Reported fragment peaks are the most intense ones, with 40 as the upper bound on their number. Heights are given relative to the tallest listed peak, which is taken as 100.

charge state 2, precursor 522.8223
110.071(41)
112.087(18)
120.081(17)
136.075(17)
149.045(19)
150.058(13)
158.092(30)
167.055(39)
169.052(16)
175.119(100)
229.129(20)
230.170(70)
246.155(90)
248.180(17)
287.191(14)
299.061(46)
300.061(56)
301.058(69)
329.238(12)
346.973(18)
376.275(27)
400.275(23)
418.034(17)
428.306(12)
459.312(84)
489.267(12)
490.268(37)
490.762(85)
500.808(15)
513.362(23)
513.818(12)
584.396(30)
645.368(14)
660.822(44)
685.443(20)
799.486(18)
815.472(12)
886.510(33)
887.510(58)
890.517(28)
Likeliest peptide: (+229.16)-GLLATNAR [high]
Elemental formula: C42[13C]4H82N13[15N]O13 | Theoretical neutral mass: 1043.6290 Da | Precursor error: +1.0 ppm | Bonds covered: 7 of 7 | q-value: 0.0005 | From protein: SLH domain-containing protein (DQK91_11995, A0A6P1ZGI0) | Species: Oceanidesulfovibrio marinus | Observed mass: 1043.630 Da | Order not shown by the fragments: none
Fragment annotation:
mz,ion
175.12,y1
246.16,y2
230.17,intact tag
158.09,y1-NH3
584.40,b4
513.36,b3
400.28,b2
229.13,y2-NH3
685.44,b5
112.09,imm R-NH3
799.49,b6
287.19,b1
645.37,y6
513.82,precursor-H2O^2

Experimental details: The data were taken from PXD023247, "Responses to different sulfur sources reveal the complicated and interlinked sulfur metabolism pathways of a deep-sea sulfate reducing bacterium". Species sampled: Oceanidesulfovibrio marinus. The sample: run type: fraction series; strain: CS1; material: cells. Cleavage enzyme: trypsin. Precursors were fragmented using HCD; instrument: Q Exactive Plus.